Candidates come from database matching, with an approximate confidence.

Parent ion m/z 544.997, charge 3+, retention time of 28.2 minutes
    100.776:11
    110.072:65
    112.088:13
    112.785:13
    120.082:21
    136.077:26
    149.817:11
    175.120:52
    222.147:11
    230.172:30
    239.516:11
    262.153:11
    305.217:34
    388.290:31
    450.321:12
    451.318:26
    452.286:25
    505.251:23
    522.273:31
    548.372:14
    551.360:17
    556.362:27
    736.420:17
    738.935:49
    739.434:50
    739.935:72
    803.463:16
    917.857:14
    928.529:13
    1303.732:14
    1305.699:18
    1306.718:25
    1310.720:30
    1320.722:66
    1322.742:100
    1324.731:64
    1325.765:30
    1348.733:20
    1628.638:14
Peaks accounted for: [(112.088, "immonium R-NH3"), (120.082, "immonium F"), (136.077, "immonium Y"), (175.120, "y1"), (262.153, "y2"), (305.217, "whole tag"), (452.286, "b1"), (505.251, "y4-NH3"), (522.273, "y4"), (551.360, "b2"), (556.362, "b4(2+)")]
Call: (+304.21)-FVQK(+304.21)PYSR [98%]
Modified residues: a TMTpro tag on the N-terminus and a TMTpro tag on K4; Chemical formula: C64[13C]14H123N15[15N]4O18; Monoisotopic mass: 1631.9645 Da; Cleavages seen: 5 of 7; Observed mass: 1631.969 Da

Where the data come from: Organism of origin: Mus musculus. Experimental condition: material: medial prefrontal cortex. The digesting enzyme was trypsin. The instrument used was Orbitrap Fusion Lumos.